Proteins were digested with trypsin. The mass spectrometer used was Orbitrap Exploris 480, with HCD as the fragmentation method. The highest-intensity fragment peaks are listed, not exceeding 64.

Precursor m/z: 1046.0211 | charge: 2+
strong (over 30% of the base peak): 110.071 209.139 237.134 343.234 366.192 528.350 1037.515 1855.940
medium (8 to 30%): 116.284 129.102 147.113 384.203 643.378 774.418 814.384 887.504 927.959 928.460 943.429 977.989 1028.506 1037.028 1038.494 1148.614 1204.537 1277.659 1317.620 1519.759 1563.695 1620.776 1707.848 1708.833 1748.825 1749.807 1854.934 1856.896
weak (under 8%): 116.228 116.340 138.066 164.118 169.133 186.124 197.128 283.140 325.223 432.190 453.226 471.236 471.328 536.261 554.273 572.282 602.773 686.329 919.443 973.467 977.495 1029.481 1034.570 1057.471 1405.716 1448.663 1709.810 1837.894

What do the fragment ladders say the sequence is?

Precursor: m/z 1046.0211; charge: 2+; neutral mass: 2090.028 Da.

Here is the y series, read from the C-terminus and starting from water plus a proton (19.018):
y1 147.113: +128.095 = K
y3 343.234: +196.121 = a gap (could be P + V, in either order)
y4 471.328: +128.094 = K
y5 528.350: +57.022 = G
y6 643.378: +115.028 = D
y7 774.418: +131.040 = M
y8 887.504: +113.086 = L/I
y9 1034.570: +147.066 = F
y10 1148.614: +114.044 = N
y11 1277.659: +129.045 = E
y12 1405.716: +128.057 = Q
y13 1519.759: +114.043 = N
y15 1707.848: +188.089 = a gap (could be S + T, in either order)
Subtract the last y ion from the whole peptide (MH+): 383.19 = an unresolved gap

Reading from the N-terminal end, the b series starts at a proton (1.007):
b2 237.134: +236.127 = a gap (could be H + V, in either order)
b3 384.203: +147.069 = F
b4 471.236: +87.033 = S
b5 572.282: +101.046 = T
b6 686.329: +114.047 = N
b7 814.384: +128.055 = Q
b8 943.429: +129.045 = E
b9 1057.471: +114.042 = N
b10 1204.537: +147.066 = F
b11 1317.620: +113.083 = L/I
b12 1448.663: +131.043 = M
b13 1563.695: +115.032 = D
b15 1748.825: +185.130 = a gap (could be G + K, in either order)
(MH+ - H2O) less the final b ion: 324.20 = an unresolved gap

Putting the steps together: (236.127 Da)FSTNQENFLMDGK(196.121 Da)K. This is not a full sequence. Any L could be I.

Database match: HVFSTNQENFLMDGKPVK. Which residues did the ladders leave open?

236.127 Da is HV, whose residues add up to 236.127.
196.121 Da is PV, whose residues add up to 196.121.
Total: 2090.026 Da calculated, 2090.028 Da from the precursor.

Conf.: 99%
Fragment matches:
  110.07 imm H
  129.10 y1-H2O
  147.11 y1
  169.13 PV-CO internal
  186.12 GK internal
  197.13 PV internal
  209.14 a2
  237.13 b2
  325.22 y3-H2O
  343.23 y3
  366.19 b3-H2O
  384.20 b3
  432.19 MDGK internal
  453.23 b4-H2O
  471.24 b4
  471.33 y4
  528.35 y5
  554.27 b5-H2O
  572.28 b5
  602.77 b10++
  643.38 y6
  686.33 b6
  774.42 y7
  814.38 b7
  887.50 y8
  919.44 y16-NH3++
  927.96 y16++
  928.46 y16++ isotope
  943.43 b8
  977.50 y17++
  977.99 y17++ isotope
  1029.48 a9
  1034.57 y9
  1037.52 precursor-NH3++
  1057.47 b9
  1148.61 y10
  1204.54 b10
  1277.66 y11
  1317.62 b11
  1405.72 y12
  1448.66 b12
  1519.76 y13
  1563.70 b13
  1707.85 y15
  1748.83 b15
  1837.89 y16-NH3